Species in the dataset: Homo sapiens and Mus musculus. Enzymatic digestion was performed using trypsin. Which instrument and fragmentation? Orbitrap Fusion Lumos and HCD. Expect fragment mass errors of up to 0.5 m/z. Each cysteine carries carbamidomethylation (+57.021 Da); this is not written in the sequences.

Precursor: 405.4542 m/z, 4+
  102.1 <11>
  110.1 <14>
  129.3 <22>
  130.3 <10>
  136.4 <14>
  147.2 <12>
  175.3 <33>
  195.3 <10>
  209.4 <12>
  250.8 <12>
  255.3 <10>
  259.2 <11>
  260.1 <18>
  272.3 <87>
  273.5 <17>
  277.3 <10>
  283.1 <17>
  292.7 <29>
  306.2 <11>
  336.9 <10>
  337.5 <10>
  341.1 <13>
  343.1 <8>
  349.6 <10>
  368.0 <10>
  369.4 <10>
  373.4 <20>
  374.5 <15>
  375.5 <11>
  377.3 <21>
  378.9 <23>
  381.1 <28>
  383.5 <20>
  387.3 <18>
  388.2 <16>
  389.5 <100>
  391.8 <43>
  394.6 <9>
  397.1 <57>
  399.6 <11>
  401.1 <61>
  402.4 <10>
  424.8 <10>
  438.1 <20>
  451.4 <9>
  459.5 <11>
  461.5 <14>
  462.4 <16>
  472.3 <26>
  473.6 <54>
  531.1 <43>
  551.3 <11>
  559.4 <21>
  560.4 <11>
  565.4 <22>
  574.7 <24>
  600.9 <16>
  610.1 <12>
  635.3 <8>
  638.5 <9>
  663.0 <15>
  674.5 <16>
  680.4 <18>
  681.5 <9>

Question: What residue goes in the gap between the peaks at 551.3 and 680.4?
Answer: A residue mass of 129.0, that of glutamate (E), matches the observed gap of 129.1.

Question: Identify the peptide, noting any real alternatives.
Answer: RKHEEPPADSAEPR
Certainty: very strong

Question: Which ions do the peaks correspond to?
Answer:
110.1 → immonium H
129.3 → a1
175.3 → y1
272.3 → y2
373.4 → y7^2
389.5 → b6^2
438.1 → b7^2
472.3 → y4
473.6 → b8^2
531.1 → b9^2
551.3 → b4
559.4 → y5
610.1 → b11^2
674.5 → b12^2 or y6
680.4 → b5
681.5 → b5 M+1